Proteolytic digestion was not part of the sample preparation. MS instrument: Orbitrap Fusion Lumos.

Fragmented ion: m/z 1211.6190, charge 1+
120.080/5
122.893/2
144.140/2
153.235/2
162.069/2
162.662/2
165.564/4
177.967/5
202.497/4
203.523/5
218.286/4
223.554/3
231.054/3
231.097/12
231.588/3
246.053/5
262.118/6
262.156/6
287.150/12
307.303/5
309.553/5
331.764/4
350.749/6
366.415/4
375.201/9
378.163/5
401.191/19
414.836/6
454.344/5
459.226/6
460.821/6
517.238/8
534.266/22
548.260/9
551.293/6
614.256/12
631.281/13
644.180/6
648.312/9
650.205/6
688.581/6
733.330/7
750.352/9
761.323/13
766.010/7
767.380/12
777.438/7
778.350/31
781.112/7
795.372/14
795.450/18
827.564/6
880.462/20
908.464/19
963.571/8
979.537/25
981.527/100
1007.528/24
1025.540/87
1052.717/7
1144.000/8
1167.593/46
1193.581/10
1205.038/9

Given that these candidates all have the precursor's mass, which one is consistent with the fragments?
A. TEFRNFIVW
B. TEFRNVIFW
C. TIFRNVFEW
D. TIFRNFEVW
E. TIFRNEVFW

A, that is, TEFRNFIVW. Matched b and y ions: 8 for A, 6 for B, 1 for C, 2 for D and 1 for E.

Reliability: firm, 99%
Matched peaks: y7 = 981.527, b2 = 231.097, b3 = 378.163, b4 = 534.266, b5 = 648.312, b6 = 795.372, b7 = 908.464, b8 = 1007.528, b4-NH3 = 517.238, b5-NH3 = 631.281, b6-NH3 = 778.350, a6 = 767.380, a7 = 880.462, a8 = 979.537, internal-NFI = 375.201, imm F = 120.080